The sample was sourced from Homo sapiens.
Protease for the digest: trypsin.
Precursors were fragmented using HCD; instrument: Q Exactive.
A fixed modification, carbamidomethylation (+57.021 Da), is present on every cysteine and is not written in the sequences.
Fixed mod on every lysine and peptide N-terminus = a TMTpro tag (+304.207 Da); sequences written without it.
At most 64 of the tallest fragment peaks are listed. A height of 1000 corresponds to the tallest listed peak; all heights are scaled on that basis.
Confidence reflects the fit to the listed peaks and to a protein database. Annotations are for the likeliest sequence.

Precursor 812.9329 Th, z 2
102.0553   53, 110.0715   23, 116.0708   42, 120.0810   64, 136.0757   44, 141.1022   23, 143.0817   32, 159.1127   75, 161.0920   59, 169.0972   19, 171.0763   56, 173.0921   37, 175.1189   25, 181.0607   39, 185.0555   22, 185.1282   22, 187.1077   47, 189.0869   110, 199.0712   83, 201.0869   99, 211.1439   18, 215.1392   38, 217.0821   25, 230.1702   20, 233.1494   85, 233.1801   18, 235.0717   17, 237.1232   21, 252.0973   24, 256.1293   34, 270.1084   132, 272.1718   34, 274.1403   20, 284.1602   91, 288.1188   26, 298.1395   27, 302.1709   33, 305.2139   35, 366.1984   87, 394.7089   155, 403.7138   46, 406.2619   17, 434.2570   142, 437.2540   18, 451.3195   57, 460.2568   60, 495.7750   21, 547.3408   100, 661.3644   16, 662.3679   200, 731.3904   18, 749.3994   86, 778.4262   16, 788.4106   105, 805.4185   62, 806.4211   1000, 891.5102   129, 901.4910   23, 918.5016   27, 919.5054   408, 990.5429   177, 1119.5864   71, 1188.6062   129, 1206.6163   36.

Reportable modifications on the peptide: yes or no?
No modification to report.

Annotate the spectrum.
233.1494 = y(2), 434.2570 = b(1), 547.3408 = b(2), 662.3679 = b(3), 749.3994 = b(4), 806.4211 = b(5), 919.5054 = b(6), 990.5429 = b(7), 1119.5864 = b(8), 1206.6163 = b(9), 215.1392 = y(2)-H2O, 302.1709 = y(3)-H2O, 731.3904 = b(4)-H2O, 788.4106 = b(5)-H2O, 901.4910 = b(6)-H2O, 1188.6062 = b(9)-H2O, 406.2619 = a(1), 778.4262 = a(5), 891.5102 = a(6), 159.1127 = int. SV-CO, 161.0920 = int. ST-CO, 169.0972 = int. SV-H2O, 171.0763 = int. ST-H2O, 173.0921 = int. AE-CO, 185.1282 = int. LA, 187.1077 = int. SV, 189.0869 = int. ST, 199.0712 = int. ES-H2O, 201.0869 = int. AE, 217.0821 = int. ES, 256.1293 = int. SVS-H2O, 270.1084 = int. AES-H2O, 274.1403 = int. SVS, 288.1188 = int. AES, 102.0553 = E immonium, 305.2139 = cleaved tag

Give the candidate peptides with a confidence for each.
ELDSGLAESVSTL
Certainty: high, 99%
Runners-up: none

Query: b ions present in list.
b1, b2, b3, b4, b5, b6, b7, b8 and b9.

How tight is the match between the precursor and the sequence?
The computed m/z is 812.9337; the error is therefore -0.9 ppm.